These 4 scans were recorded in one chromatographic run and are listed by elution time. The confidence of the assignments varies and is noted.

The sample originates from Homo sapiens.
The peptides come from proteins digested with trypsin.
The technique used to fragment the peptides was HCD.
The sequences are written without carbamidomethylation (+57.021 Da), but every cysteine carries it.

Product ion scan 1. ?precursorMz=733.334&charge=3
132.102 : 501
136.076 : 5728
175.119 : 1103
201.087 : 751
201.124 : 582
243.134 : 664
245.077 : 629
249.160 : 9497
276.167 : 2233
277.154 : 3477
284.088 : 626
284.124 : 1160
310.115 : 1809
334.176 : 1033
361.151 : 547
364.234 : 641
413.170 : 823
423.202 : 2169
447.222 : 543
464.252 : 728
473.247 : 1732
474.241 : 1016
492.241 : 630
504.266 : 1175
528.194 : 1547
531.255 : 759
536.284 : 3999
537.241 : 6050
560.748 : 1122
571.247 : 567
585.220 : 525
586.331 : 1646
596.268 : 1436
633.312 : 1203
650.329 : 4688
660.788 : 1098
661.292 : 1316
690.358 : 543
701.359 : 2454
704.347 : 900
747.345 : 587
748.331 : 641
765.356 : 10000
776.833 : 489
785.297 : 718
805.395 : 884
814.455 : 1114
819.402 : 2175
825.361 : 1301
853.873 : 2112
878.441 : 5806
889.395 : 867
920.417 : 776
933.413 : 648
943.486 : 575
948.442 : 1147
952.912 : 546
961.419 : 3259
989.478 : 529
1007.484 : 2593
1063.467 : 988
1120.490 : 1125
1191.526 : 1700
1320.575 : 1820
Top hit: LLHGDPGEEDGAELDLNM[+15.9949]TR
Match probability: 0.90
Elemental formula: C90H144N26O36S; Observed mass: 2196.980 Da
Interpreted peaks: {"765.356": "y_6", "537.241": "y_4", "878.441": "y_7", "650.329": "y_5", "536.284": "b_5", "1007.484": "y_8", "701.359": "y_6-CH4SO", "276.167": "y_2", "819.402": "b_8", "423.202": "y_3", "1320.575": "b_13", "310.115": "int. HGD", "473.247": "y_4-CH4SO", "1191.526": "b_12", "586.331": "y_5-CH4SO", "528.194": "int. PGEED", "596.268": "b_12++", "661.292": "b_13++ M+1", "284.124": "int. PGE", "948.442": "b_9", "1120.490": "b_11", "560.748": "b_11++", "175.119": "y_1", "660.788": "b_13++", "1063.467": "b_10", "413.170": "int. PGEE", "531.255": "y_9-NH3++", "201.087": "int. AE", "243.134": "int. EL", "748.331": "y_6-NH3", "364.234": "b_3", "245.077": "int. ED", "747.345": "y_6-H2O", "943.486": "y_8-CH4SO", "952.912": "b_18-H2O++", "690.358": "b_7", "989.478": "y_8-H2O"}

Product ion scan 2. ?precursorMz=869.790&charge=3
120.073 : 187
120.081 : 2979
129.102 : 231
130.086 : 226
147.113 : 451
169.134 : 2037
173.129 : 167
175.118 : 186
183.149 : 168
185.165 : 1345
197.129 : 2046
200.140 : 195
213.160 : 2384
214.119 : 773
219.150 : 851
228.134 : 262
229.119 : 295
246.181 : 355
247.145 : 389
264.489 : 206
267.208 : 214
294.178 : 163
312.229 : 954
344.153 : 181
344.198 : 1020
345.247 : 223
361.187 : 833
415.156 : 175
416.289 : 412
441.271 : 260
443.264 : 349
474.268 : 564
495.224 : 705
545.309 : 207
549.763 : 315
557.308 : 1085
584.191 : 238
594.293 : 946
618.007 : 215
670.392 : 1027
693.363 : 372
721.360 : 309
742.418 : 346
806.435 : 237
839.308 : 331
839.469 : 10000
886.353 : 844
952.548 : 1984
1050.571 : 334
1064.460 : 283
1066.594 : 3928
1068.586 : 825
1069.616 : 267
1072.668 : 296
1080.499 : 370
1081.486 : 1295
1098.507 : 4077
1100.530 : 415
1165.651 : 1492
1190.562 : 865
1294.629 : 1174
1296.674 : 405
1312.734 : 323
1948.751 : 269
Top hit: VIVEDQNDNAPVFVNLPYYAVVK selected as M+1
Match probability: 0.90
Elemental formula: C121H184N28O36; Observed mass: 2606.348 Da (M+1 peak)
Interpreted peaks: {"839.469": "y_7", "1098.507": "b_10", "1066.594": "y_9", "120.081": "Imm-F", "213.160": "b_2", "197.129": "int. PV", "169.134": "int. PV-CO", "952.548": "y_8", "1165.651": "y_10", "185.165": "a_2", "1081.486": "b_10-NH3", "1294.629": "b_12", "557.308": "int. PVFVN", "670.392": "int. PVFVNL", "344.198": "int. PVF", "312.229": "b_3", "594.293": "int. PYYAV", "219.150": "int. VF-CO", "361.187": "int. FVN", "214.119": "int. VN", "495.224": "int. PYYA", "147.113": "y_1", "416.289": "y_4", "247.145": "int. VF", "693.363": "int. PYYAVV", "1080.499": "b_10-H2O", "246.181": "y_2", "443.264": "int. PVFV", "742.418": "y_6", "1312.734": "y_11", "229.119": "int. VE", "228.134": "int. NL", "441.271": "b_4", "129.102": "y_1-H2O", "130.086": "y_1-NH3", "345.247": "y_3", "200.140": "int. NL-CO", "415.156": "int. NDNA", "173.129": "y_3++"}

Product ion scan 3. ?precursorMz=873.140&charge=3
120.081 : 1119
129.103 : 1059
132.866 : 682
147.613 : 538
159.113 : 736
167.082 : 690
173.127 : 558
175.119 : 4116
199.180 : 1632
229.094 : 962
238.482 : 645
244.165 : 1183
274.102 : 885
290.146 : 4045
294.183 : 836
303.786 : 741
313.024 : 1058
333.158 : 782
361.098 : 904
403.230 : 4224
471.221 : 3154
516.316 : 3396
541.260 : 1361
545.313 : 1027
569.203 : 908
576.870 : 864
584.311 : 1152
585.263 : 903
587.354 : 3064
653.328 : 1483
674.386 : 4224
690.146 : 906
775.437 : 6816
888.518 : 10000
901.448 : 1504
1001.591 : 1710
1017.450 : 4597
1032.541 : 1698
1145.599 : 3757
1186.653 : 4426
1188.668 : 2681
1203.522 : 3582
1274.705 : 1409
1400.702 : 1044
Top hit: IIGGNSQFTINPSTGQIITSALLDR selected as M+1
Match probability: 0.80
Other possibilities: other [0.20]
Observed mass: 2616.398 Da (M+1 peak)
Interpreted peaks: {"888.518": "y_8", "775.437": "y_7", "403.230": "y_3", "674.386": "y_6", "175.119": "y_1", "290.146": "y_2", "1145.599": "b_11", "516.316": "y_4", "471.221": "int. PSTGQ", "587.354": "y_5", "1001.591": "y_9", "199.180": "a_2", "901.448": "b_9-NH3", "653.328": "b_7-NH3", "120.081": "Imm-F", "229.094": "int. GGN", "294.183": "y_5++"}

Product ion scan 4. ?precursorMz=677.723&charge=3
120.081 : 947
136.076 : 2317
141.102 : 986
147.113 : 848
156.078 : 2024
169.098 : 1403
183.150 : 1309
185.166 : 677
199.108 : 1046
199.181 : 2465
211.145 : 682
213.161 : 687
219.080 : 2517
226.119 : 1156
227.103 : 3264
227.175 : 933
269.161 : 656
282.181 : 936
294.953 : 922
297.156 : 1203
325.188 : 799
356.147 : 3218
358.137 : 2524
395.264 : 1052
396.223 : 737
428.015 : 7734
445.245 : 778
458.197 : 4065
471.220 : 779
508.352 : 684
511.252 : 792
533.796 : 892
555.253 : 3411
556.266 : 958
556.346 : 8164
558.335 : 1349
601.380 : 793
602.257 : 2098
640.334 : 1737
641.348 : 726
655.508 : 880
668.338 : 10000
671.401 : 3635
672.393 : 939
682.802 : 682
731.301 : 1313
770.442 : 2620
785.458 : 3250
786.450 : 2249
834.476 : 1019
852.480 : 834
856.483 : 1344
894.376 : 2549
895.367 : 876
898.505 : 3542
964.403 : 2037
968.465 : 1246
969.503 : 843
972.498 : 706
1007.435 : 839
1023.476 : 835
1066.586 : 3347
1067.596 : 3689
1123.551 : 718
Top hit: LLYSVLYIPAGAVDPLQAK
Match probability: 0.90
Elemental formula: C97H155N21O26; Observed mass: 2030.147 Da
Interpreted peaks: {"556.346": "y_5", "1067.596": "y_11 M+1", "671.401": "b_6-H2O", "898.505": "y_9", "1066.586": "y_11", "770.442": "y_7", "199.181": "a_2", "136.076": "Imm-Y", "558.335": "b_5-H2O", "297.156": "int. PAGA", "226.119": "int. PAG", "834.476": "b_7-H2O", "282.181": "int. IPA", "227.175": "b_2", "533.796": "y_11++", "147.113": "y_1", "852.480": "b_7", "511.252": "int. PAGAVD", "445.245": "int. YIPA", "396.223": "int. PAGAV"}